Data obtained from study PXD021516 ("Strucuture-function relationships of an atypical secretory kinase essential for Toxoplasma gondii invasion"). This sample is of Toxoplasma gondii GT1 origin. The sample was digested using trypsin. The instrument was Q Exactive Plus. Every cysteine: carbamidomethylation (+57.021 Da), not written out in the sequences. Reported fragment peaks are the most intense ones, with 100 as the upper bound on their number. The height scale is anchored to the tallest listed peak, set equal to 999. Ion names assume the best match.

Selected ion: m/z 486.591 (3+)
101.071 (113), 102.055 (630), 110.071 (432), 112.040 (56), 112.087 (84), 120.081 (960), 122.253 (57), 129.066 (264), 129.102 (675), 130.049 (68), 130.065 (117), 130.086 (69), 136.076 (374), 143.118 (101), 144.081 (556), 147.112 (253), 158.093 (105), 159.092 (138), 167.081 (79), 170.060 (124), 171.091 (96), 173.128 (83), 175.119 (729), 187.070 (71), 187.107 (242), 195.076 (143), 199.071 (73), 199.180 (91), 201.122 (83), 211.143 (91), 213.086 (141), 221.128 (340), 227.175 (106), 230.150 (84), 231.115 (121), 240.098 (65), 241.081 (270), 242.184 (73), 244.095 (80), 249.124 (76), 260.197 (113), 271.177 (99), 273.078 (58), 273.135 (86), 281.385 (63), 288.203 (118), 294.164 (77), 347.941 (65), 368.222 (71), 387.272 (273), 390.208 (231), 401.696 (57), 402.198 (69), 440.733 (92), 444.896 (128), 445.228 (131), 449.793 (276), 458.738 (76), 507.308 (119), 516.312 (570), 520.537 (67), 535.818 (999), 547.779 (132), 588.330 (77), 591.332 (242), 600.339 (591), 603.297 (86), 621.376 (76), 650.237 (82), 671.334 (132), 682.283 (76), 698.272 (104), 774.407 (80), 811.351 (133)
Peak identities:
| m/z | ion |
|---|---|
| 102.055 | a1 |
| 112.087 | imm R-17 |
| 158.093 | y1-17 |
| 175.119 | y1 |
| 241.081 | b2-18 |
| 271.177 | y2-17 |
| 288.203 | y2 |
| 387.272 | y3 |
| 449.793 | y7^2 |
| 507.308 | y8^2 |
| 516.312 | y4 |
| 535.818 | y9^2 |
| 591.332 | y10-18^2 |
| 600.339 | y10^2 |
| 698.272 | b6-18 |
| 811.351 | b7-18 |
Best hit: EEEGDRLLEVLR (0.99)
Chemical formula: C61H104N18O23; Monoisotopic mass: 1456.7522 Da; Intensity explained: 38%; Backbone bonds with an ion: 8 of 11; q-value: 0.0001; Protein match: 3-hydroxyisobutyryl-CoA hydrolase (TGGT1_224090, S7UW53); Protein's organism: Toxoplasma gondii; Measured neutral mass: 1456.751 Da; Stretches of unproven order: R6-L8